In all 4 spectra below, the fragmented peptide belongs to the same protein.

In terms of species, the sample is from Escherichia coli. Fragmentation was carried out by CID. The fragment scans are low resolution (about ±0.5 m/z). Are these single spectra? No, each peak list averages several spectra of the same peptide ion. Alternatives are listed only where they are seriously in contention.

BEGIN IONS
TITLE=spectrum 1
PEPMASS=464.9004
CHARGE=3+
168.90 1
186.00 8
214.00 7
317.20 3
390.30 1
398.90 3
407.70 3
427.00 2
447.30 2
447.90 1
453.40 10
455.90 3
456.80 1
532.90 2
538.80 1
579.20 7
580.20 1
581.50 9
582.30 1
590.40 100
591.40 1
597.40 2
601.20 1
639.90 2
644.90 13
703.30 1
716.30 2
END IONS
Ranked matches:
1. NVDKQTQDFAAR (confidence 99%)
Ion assignments:
m/z 186.00: a2
m/z 214.00: b2
m/z 317.20: y3
m/z 398.90: b7-18^2
m/z 407.70: b7^2
m/z 579.20: y5
m/z 580.20: y5 iso1
m/z 581.50: y10-18^2
m/z 590.40: y10^2

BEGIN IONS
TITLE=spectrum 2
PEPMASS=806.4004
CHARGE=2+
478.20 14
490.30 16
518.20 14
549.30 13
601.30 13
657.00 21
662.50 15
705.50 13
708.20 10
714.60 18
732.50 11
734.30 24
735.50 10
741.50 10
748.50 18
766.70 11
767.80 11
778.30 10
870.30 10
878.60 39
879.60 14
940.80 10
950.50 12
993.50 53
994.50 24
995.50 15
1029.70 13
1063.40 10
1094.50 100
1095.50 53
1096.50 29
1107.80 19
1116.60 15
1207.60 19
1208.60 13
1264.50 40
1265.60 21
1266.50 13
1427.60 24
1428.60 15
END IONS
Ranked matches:
1. PSYGLTDSEIASMIK (confidence 99%)
Ion assignments:
m/z 478.20: y4
m/z 490.30: a5
m/z 518.20: b5
m/z 549.30: y5
m/z 601.30: b6-18
m/z 662.50: y6
m/z 705.50: y13-18^2
m/z 714.60: y13^2
m/z 734.30: b7
m/z 878.60: y8
m/z 879.60: y8 iso1
m/z 950.50: b9
m/z 993.50: y9
m/z 994.50: y9 iso1
m/z 1063.40: b10
m/z 1094.50: y10
m/z 1095.50: y10 iso1
m/z 1207.60: y11
m/z 1208.60: y11 iso1
m/z 1264.50: y12
m/z 1265.60: y12 iso1
m/z 1427.60: y13
m/z 1428.60: y13 iso1

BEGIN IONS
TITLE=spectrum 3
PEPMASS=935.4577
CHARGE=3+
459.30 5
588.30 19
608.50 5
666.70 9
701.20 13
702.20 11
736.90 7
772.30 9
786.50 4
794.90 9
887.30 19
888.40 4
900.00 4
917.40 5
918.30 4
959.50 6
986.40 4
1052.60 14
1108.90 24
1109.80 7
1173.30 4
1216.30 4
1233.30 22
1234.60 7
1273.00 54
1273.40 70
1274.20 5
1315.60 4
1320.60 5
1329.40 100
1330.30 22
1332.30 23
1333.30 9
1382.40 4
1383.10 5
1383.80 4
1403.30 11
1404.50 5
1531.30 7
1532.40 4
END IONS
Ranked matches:
1. Q(pyro)VIDDAAAHLSEVAQGDDVDAIEQAIK (confidence 99%)
Ion assignments:
m/z 459.30: y4
m/z 588.30: y5
m/z 666.70: b13^2
m/z 701.20: y6 or y13^2
m/z 736.90: y14^2
m/z 772.30: y7
m/z 794.90: b16^2
m/z 887.30: y8
m/z 888.40: y8 iso1
m/z 959.50: b19^2
m/z 986.40: y9
m/z 1052.60: b21^2
m/z 1108.90: b22^2
m/z 1173.30: b23^2
m/z 1233.30: b12
m/z 1273.00: b25^2
m/z 1273.40: y12
m/z 1320.60: b26-18^2
m/z 1329.40: b26^2
m/z 1332.30: b13
m/z 1333.30: b13 iso1
m/z 1403.30: b14
m/z 1404.50: b14 iso1

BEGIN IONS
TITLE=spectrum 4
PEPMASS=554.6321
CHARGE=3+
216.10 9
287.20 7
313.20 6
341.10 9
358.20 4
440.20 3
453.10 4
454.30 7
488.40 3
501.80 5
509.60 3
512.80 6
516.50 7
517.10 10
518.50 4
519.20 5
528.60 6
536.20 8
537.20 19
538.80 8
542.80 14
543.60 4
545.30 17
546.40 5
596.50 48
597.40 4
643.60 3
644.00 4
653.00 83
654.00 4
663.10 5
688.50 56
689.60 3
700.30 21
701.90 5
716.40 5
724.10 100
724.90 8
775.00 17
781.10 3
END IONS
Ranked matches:
1. TNAALDTANTISSVKR (confidence 99%)
Ion assignments:
m/z 216.10: b2
m/z 287.20: b3
m/z 341.10: b4-17
m/z 358.20: b4
m/z 454.30: b5-17
m/z 488.40: y9^2
m/z 538.80: y10^2
m/z 596.50: y11^2
m/z 653.00: y12^2
m/z 688.50: y13^2
m/z 724.10: y14^2
m/z 781.10: y15^2

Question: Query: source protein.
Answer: Chaperone protein HscA (hscA, P0A6Z1).

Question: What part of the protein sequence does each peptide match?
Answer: TNAALDTANTISSVKR (72-87), PSYGLTDSEIASMIK (500-514), QVIDDAAAHLSEVAQGDDVDAIEQAIK (560-586), NVDKQTQDFAAR (587-598).

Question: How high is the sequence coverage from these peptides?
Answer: 11%, that is 70 of 616 residues.